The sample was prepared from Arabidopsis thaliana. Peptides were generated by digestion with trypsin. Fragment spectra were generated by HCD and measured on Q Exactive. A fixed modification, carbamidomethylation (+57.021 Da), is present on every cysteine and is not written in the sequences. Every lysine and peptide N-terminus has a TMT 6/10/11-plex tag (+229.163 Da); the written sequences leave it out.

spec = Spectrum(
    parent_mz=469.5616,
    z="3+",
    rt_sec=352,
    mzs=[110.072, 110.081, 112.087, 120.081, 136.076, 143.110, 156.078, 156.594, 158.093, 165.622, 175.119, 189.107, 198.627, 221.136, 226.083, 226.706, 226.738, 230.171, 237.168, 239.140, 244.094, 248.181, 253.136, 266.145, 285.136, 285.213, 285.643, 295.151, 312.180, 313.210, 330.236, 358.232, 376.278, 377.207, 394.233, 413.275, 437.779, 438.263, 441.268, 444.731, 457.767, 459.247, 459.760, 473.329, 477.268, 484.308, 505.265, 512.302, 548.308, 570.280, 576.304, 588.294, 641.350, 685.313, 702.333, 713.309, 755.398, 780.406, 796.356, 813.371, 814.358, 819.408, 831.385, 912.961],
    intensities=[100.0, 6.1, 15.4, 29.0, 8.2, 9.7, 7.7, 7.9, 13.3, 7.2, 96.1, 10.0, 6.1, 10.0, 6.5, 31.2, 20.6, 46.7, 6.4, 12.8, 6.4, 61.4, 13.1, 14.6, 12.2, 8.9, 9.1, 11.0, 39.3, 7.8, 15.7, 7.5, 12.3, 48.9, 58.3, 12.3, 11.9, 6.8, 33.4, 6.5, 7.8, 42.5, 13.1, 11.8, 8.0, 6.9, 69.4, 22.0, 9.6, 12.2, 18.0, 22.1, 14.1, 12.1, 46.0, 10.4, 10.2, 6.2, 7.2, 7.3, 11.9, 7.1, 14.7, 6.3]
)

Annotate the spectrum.
175.12 [y_1+], 312.18 [y_2+], 156.59 [y_2++], 459.25 [y_3+], 588.29 [y_4+], 702.33 [y_5+], 831.39 [y_6+], 377.21 [b_1+], 505.27 [b_2+], 576.30 [b_3+], 158.09 [y_1-NH3+], 295.15 [y_2-NH3+], 570.28 [y_4-H2O+], 285.64 [y_4-H2O++], 685.31 [y_5-NH3+], 813.37 [y_6-H2O+], 814.36 [y_6-NH3+], 441.27 [b_2-CH4SO+], 512.30 [b_3-CH4SO+], 641.35 [b_4-CH4SO+], 755.40 [b_5-CH4SO+], 477.27 [a_2+], 548.31 [a_3+], 226.08 [int(EN-H2O)], 244.09 [int(EN)], 285.14 [int(FH)], 110.07 [Imm-H], 112.09 [Imm-R-NH3], 120.08 [Imm-F], 230.17 [whole tag]

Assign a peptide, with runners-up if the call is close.
M(ox)QAENEFHR
Confidence: fairly confident
Alternatives: none close

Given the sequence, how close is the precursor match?
The error is +1.3 ppm, given a calculated m/z of 469.5610.

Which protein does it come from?
(thale cress) hypothetical protein (AT9943_LOCUS9955, A0A7G2ELM8), residues 1381 to 1389 (not unique: other genes encoding it, 3).

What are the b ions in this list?
b1, b2 and b3.

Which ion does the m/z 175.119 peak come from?
The ion at m/z 175.119 is y_1+, corresponding to the last residue (R), charge 1+.